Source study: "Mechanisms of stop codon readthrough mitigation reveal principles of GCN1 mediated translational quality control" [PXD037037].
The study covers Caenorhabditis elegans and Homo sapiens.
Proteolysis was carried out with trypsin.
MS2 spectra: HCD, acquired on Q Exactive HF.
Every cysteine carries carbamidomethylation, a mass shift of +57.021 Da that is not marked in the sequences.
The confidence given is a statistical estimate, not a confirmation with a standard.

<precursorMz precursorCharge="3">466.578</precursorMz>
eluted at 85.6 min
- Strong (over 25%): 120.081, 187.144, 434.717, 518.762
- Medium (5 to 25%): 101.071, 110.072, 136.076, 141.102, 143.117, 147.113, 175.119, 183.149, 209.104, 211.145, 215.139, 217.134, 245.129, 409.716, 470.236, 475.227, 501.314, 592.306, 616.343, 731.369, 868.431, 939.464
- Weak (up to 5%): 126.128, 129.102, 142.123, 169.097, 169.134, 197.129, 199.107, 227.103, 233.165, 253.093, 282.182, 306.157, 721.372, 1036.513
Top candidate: TLFPAHDDNVLR (confident, 99%)
Mods: none | Formula: C62H96N18O19 | Monoisotopic mass: 1396.7099 Da | Explained intensity: 78% | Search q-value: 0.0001 | Observed mass: 1396.712 Da | Order not shown by the fragments: T1-L2, N9-L11
Peak identities: a2 (187.144); y7^2+ (434.717); imm. F (120.081); y9^2+ (518.762); imm. H (110.072); y6 (731.369); y1 (175.119); b2 (215.139); y8 (939.464); y7 (868.431); y5 (616.343); y8^2+ (470.236); y4 (501.314); FP internal (245.129); FP-28 internal (217.134); PA-28 internal (141.102); AH internal (209.104); PA internal (169.097); y9 (1036.513); PAH internal (306.157); HD internal (253.093); b2-18 (197.129)